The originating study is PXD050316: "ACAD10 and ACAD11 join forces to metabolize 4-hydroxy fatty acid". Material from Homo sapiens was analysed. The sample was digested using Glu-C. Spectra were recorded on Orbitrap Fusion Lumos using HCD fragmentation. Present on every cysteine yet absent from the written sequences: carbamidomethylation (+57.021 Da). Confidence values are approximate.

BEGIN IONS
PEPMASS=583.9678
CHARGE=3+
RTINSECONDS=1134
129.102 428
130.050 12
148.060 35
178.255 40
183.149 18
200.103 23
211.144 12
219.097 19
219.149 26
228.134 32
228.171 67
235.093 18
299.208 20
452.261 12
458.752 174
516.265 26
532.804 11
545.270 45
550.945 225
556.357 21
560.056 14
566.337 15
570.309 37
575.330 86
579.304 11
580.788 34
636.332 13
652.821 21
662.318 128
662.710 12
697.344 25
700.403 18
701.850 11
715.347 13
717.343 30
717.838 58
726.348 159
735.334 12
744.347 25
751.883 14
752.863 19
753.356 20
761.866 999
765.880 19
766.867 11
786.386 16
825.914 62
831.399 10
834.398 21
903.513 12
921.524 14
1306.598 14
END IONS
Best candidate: VKAQYEDIANRSRAE, confident
PTMs: none | Elemental formula: C73H120N24O26 | Calculated mass: 1748.8806 Da | Precursor mass error: +0.6 ppm | Intensity explained: 68% | Bonds covered: 9 of 14 | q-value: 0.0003 | Observed mass: 1748.882 Da | Order not shown by the fragments: I8-R13
Ions assigned:
| m/z | ion |
|---|---|
| 761.866 | y13^2 |
| 550.945 | y14^3 |
| 458.752 | y8^2 |
| 726.348 | y12^2 |
| 662.318 | y11^2 |
| 228.171 | b2 |
| 825.914 | y14^2 |
| 717.838 | y12-NH3^2 |
| 148.060 | y1 |
| 580.788 | y10^2 |
| 717.343 | y12-H2O^2 |
| 516.265 | y9^2 |
| 200.103 | int. AQ |
| 834.398 | b7 |
| 299.208 | b3 |
| 753.356 | y13-NH3^2 |
| 219.097 | y2 |
| 752.863 | y13-H2O^2 |
| 786.386 | y7-NH3 |
| 1306.598 | y11-NH3 |
| 715.347 | y6-NH3 |
| 130.050 | y1-H2O |
| 211.144 | b2-NH3 |